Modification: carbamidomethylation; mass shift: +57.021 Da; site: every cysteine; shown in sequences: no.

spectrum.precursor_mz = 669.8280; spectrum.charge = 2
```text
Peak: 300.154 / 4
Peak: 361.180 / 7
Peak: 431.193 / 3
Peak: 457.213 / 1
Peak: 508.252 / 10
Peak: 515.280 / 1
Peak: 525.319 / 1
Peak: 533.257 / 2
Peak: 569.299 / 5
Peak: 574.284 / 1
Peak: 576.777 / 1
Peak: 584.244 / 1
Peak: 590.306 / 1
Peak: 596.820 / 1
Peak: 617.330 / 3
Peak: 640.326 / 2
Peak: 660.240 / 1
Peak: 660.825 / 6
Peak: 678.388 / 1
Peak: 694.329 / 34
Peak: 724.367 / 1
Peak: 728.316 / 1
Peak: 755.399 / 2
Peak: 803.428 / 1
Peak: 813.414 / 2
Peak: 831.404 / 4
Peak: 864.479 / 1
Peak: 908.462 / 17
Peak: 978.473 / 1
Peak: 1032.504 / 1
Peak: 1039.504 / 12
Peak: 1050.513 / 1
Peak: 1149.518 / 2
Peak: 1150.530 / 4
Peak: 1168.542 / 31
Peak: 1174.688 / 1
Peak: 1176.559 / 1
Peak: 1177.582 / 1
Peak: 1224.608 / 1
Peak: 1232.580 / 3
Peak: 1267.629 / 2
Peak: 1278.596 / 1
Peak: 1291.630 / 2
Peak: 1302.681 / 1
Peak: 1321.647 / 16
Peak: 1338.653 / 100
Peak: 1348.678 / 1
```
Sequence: AVEMK(hib)WFADR, probability 90%
Modifications: hydroxyisobutyrylation on K5 | Matched intensity: 78% | Backbone bonds with an ion: 7 of 9 | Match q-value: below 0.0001
Annotation: {"b3": 300.154, "y3": 361.180, "b4": 431.193, "y4": 508.252, "parent-H2O++": 660.825, "y5": 694.329, "b6": 831.404, "y6": 908.462, "b7": 978.473, "y7": 1039.504, "y8-H2O": 1150.530, "y8": 1168.542, "y9": 1267.629, "parent": 1338.653}

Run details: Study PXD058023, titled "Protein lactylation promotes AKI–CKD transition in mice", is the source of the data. Species: Mus musculus. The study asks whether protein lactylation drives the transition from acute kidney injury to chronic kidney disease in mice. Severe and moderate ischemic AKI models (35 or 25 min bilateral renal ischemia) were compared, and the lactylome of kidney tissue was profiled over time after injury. Experimental condition: material: kidney. The peptides come from proteins digested with trypsin. MS instrument: timsTOF Pro. Multiply charged fragments may be listed at their singly charged m/z, since the data were charge-deconvoluted.